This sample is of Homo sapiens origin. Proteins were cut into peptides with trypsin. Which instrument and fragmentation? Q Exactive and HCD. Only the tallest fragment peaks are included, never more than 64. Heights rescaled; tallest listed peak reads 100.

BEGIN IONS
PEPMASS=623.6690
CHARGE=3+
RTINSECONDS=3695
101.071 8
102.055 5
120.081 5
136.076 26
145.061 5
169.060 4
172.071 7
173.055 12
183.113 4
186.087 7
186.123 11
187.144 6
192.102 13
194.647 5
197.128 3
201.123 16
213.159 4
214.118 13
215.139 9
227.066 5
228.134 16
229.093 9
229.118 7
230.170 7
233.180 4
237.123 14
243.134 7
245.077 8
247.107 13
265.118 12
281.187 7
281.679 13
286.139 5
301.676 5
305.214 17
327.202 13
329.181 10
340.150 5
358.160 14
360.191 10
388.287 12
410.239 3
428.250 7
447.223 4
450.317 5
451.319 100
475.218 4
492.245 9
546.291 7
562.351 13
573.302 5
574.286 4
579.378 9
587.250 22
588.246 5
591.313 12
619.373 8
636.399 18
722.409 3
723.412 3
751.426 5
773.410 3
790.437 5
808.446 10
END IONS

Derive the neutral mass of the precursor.
The neutral mass is 1867.985 Da, from (m/z − 1.00728) × 3.

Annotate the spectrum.
ion	m/z
Imm-Q	101.071
Imm-E	102.055
Imm-Y	136.076
GD-CO internal	145.061
GD internal	173.055
GQ internal	186.087
NV-CO internal	186.123
TL-CO internal	187.144
TL-H2O internal	197.128
DL-CO internal	201.123
VL internal	213.159
NV internal	214.118
TL internal	215.139
ED-H2O internal	227.066
LN internal	228.134
DL internal	229.118
a2	237.123
LE internal	243.134
ED internal	245.077
b2-H2O	247.107
b2	265.118
y2-NH3^2	281.679
DLG internal	286.139
whole tag	305.214
LNV internal	327.202
TLN internal	329.181
LED-H2O internal	340.150
LED internal	358.160
b3-H2O	360.191
TLNV internal	428.250
y1	451.319
b4-NH3	475.218
b4	492.245
y2-NH3	562.351
b5-H2O	573.302
b5-NH3	574.286
y2	579.378
b5	591.313
y3-NH3	619.373
y3	636.399
y4	751.426
y5-H2O	790.437
y5	808.446

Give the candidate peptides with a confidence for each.
YTLNVLEDLGDGQK[TMTpro]
Certainty: 0.99
Could also be: none found

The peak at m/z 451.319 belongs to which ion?
m/z 451.319 is due to y1, that is, the last residue (K), charge 1+.

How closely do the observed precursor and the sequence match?
The expected m/z is 623.6690, making the error 0.0 ppm.